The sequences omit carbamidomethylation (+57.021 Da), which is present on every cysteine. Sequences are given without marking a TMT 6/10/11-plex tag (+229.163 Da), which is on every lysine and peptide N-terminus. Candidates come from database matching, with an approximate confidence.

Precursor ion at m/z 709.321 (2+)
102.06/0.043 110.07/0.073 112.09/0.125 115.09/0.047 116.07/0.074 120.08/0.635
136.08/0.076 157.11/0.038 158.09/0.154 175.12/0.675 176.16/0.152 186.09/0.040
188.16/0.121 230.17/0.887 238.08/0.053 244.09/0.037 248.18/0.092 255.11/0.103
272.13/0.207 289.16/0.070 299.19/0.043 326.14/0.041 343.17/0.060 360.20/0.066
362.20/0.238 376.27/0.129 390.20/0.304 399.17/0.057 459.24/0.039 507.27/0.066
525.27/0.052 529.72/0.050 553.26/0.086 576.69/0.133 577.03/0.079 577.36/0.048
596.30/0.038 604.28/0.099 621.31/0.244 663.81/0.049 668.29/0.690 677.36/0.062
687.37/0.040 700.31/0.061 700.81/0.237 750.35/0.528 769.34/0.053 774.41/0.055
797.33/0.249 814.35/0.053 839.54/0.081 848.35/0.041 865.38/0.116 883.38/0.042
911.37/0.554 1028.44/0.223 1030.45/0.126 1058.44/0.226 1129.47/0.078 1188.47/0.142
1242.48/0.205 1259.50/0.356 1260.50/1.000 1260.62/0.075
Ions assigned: 175.12 = y1, 289.16 = y2, 360.20 = y3, 507.27 = y4, 621.31 = y5, 750.35 = y6, 865.38 = y7, 1028.44 = y8, 390.20 = b1, 553.26 = b2, 668.29 = b3, 797.33 = b4, 911.37 = b5, 1058.44 = b6, 1129.47 = b7, 157.11 = y1-H2O, 158.09 = y1-NH3, 272.13 = y2-NH3, 343.17 = y3-NH3, 604.28 = y5-NH3, 848.35 = y7-NH3, 362.20 = a1, 525.27 = a2, 769.34 = a4, 883.38 = a5, 1030.45 = a6, 700.31 = prec-H2O 2+, 700.81 = prec-NH3 2+, 186.09 = int(AN), 244.09 = int(EN), 102.06 = imm. E, 112.09 = imm. R-NH3, 120.08 = imm. F, 136.08 = imm. Y, 230.17 = whole tag
Match: CYDENFANR
Confidence in the match: firm
Formula: C57[13C]4H89N16[15N]O20S; Theoretical neutral mass: 1416.6295 Da; Explained intensity: 68%; Bond coverage: 8 of 8; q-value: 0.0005; Neutral mass: 1416.627 Da; Residues whose order the peaks leave open: none

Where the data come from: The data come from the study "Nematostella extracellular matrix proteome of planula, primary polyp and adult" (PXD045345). Organism: Nematostella vectensis. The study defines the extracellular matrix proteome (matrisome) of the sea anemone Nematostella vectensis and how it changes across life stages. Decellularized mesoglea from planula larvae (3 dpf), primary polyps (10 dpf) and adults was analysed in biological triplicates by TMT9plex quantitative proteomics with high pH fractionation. Sample details: material: decellularized mesoglea (extracellular matrix). Digestion enzyme: trypsin. Recorded on Q Exactive.